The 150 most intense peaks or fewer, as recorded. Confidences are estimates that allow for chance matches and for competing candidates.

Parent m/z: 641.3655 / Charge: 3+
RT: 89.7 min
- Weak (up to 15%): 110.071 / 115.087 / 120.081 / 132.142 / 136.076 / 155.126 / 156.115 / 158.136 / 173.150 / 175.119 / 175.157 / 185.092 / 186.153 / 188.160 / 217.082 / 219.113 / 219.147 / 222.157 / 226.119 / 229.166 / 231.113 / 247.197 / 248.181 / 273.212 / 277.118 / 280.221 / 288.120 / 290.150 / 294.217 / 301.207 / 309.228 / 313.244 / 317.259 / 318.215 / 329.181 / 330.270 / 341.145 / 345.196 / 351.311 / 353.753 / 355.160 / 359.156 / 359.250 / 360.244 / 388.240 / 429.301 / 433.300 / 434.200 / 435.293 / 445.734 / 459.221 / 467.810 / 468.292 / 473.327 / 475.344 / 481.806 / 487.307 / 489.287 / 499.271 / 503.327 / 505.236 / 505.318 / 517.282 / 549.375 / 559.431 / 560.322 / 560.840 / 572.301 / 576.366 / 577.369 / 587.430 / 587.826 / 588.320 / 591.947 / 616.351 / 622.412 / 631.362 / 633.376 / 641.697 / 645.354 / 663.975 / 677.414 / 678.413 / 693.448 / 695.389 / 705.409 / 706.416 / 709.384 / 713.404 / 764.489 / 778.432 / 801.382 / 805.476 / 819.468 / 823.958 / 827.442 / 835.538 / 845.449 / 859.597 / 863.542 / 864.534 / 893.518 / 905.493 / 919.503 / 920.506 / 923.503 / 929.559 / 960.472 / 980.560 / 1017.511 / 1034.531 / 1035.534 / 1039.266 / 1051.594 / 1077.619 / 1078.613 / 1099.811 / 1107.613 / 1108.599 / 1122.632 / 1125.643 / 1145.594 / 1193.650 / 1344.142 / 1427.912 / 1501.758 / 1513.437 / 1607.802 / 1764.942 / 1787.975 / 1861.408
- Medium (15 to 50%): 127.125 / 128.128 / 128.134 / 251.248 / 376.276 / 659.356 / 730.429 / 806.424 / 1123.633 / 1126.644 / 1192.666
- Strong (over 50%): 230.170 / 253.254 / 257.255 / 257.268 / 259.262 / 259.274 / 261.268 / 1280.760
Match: (tmt)-K(tmt)FEVDDPQEK(tmt)
Match probability: 90%
Calculated monoisotopic mass: 1921.0765 Da
Matched intensity: 23%
Cleavages seen: 8 of 9
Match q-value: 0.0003
Protein match: J domain-containing protein (MGAL_10B013879, A0A8B6D513)
Residues whose order the peaks leave open: F2-E3
Labelled peaks: 376.276 -> y1, 505.318 -> y2, 633.376 -> y3, 730.429 -> y4, 845.449 -> y5, 960.472 -> y6, 587.430 -> b1, 294.217 -> b1 2+, 863.542 -> b3, 481.806 -> b4 2+, 1077.619 -> b5, 1192.666 -> b6, 645.354 -> b7 2+, 709.384 -> b8 2+, 359.250 -> y1-NH3, 487.307 -> y2-H2O, 616.351 -> y3-NH3, 713.404 -> y4-NH3, 827.442 -> y5-H2O, 587.826 -> b6-H2O 2+, 588.320 -> b6-NH3 2+, 559.431 -> a1, 835.538 -> a3, 120.081 -> imm(F), 230.170 -> tag ion, 127.125 -> tag reporter, 128.128 -> tag reporter, 128.134 -> tag reporter, 1078.613 -> b5 13C
Further peaks fit a co-eluting peptide: (tmt)-ASEAAFVK(tmt) [z=2] - 388.240 -> b2, 475.344 -> y2, 517.282 -> b3, 622.412 -> y3, 659.356 -> b5, 693.448 -> y4, 764.489 -> y5, 806.424 -> b6, 905.493 -> b7, 980.560 -> y7

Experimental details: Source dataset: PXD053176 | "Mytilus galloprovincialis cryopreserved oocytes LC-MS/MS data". Sample: Mytilus galloprovincialis. The digesting enzyme was trypsin. Acquisition instrument: LTQ Orbitrap Elite.